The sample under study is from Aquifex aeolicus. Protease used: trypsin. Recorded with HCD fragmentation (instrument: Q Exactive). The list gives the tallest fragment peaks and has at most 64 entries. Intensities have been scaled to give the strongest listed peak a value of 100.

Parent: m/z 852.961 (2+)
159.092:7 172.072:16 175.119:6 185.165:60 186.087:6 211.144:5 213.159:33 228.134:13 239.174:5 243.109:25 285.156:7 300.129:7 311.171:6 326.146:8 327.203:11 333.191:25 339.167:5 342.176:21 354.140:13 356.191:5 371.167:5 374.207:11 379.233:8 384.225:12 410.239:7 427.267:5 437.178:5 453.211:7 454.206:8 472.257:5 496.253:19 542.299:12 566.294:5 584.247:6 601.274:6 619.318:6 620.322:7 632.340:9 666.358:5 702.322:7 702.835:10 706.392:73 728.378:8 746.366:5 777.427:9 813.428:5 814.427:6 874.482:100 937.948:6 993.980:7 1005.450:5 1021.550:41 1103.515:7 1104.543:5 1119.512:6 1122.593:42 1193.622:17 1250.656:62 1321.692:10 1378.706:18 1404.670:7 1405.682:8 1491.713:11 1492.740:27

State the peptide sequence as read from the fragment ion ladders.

Precursor m/z 852.961 at 2+ works out to 1703.907 Da neutral mass.

From the C-terminus, the y series, with water plus one proton (19.018) as its origin:
y2 333.191: +314.173 = a gap that fits K + W (order open)
y3 496.253: +163.062 = Y
y5 706.392: +210.139 = a gap that fits L/I + P (order open)
y6 777.427: +71.035 = A
y7 874.482: +97.055 = P
y8 1021.550: +147.068 = F
y9 1122.593: +101.043 = T
y10 1193.622: +71.029 = A
y11 1250.656: +57.034 = G
y12 1321.692: +71.036 = A
y13 1378.706: +57.014 = G
y14 1492.740: +114.034 = N
The gap from the last y ion to the whole peptide (MH+) is 212.17, which corresponds to an unresolved gap

b series read N-terminus first; origin at a proton (1.007):
b2 213.159: +212.152 = a gap that fits L/I + V (order open)
b3 327.203: +114.044 = N
b4 384.225: +57.022 = G

Combined: [212.152]NGAGATFPA[210.139]Y[314.173]. These steps give only the mass of each gap.

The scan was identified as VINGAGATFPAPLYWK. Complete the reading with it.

The gap of 212.152 is VI, calculated 212.152.
The gap of 210.139 is PL, calculated 210.137.
The gap of 314.173 is WK, calculated 314.174.
The peptide's calculated mass is 1703.904 Da.

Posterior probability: 99%
Peak annotations:
  159.09 imm(W)
  172.07 internal NG
  185.17 a2+
  186.09 internal GAG
  211.14 internal PL
  213.16 b2+
  228.13 internal IN
  243.11 internal NGA
  285.16 internal ING
  300.13 internal NGAG
  327.20 b3+
  333.19 y2+
  356.19 internal INGA
  374.21 internal PLY
  379.23 internal PAPL
  384.23 b4+
  496.25 y3+
  542.30 internal PAPLY
  566.29 b7-NH3+
  666.36 b8-H2O+
  706.39 y5+
  728.38 internal PAPLYW
  777.43 y6+
  813.43 b9-H2O+
  874.48 y7+
  1021.55 y8+
  1122.59 y9+
  1193.62 y10+
  1250.66 y11+
  1321.69 y12+
  1378.71 y13+
  1492.74 y14+